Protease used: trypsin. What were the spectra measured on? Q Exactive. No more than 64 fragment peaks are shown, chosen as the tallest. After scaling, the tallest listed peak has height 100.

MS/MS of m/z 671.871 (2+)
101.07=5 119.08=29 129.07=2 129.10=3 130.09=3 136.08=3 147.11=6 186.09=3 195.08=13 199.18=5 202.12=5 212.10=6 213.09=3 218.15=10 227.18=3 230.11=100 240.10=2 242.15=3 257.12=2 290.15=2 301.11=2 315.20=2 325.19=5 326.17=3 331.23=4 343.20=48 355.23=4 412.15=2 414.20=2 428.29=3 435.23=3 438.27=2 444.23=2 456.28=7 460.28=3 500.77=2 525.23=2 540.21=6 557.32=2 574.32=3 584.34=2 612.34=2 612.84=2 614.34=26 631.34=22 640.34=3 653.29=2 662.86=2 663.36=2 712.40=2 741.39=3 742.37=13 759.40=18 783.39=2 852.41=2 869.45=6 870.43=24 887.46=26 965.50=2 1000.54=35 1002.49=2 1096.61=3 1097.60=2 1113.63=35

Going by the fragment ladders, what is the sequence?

The 2+ precursor at m/z 671.871 corresponds to a neutral mass of 1341.727 Da.

For the y series, read from the C-terminus and start from water plus a proton (19.018):
y1 147.11: +128.09 = K
y2 218.15: +71.04 = A
y3 331.23: +113.08 = L/I
y4 460.28: +129.05 = E
y5 574.32: +114.04 = N
y6 631.34: +57.02 = G
y7 759.40: +128.06 = Q
y8 887.46: +128.06 = Q
y9 1000.54: +113.08 = L/I
y10 1113.63: +113.09 = L/I
Last y -> MH+ (whole peptide): 229.10 = perhaps Q + T (order unknown)

Starting from a proton (1.007), the b series reads from the N-terminus:
b2 230.11: +229.10 = perhaps Q + T (order unknown)
b3 343.20: +113.09 = L/I
b4 456.28: +113.08 = L/I
b5 584.34: +128.06 = Q
b6 712.40: +128.06 = Q

Sequence with mass gaps: (229.10 Da)LLQQGNELAK. Read L as L or I.

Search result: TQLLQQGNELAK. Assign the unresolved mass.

The gap of 229.10 is TQ, calculated 229.106.
Peptide mass: 1341.725 Da (calculated).

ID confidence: 99%
Fragment ions: y1 147.11; y2 218.15; y3 331.23; y4 460.28; y5 574.32; y6 631.34; y7 759.40; y8 887.46; y8(2+) 444.23; y9 1000.54; y9(2+) 500.77; y10 1113.63; y10(2+) 557.32; b2 230.11; b3 343.20; b4 456.28; b5 584.34; b6 712.40; y1-18 129.10; y1-17 130.09; y7-18 741.39; y7-17 742.37; y8-18 869.45; y8-17 870.43; y8-18(2+) 435.23; y10-17 1096.61; y11-18(2+) 612.34; b2-18 212.10; b2-17 213.09; b3-18 325.19; b3-17 326.17; b4-18 438.27; a2 202.12; a3 315.20; a4 428.29; p-17(2+) 663.36; QG internal 186.09; LL-28 internal 199.18; LL internal 227.18; QL internal 242.15; QQ internal 257.12; GNE internal 301.11; QLL internal 355.23; GNEL internal 414.20; immonium Q 101.07; y11-18(2+)+i 612.84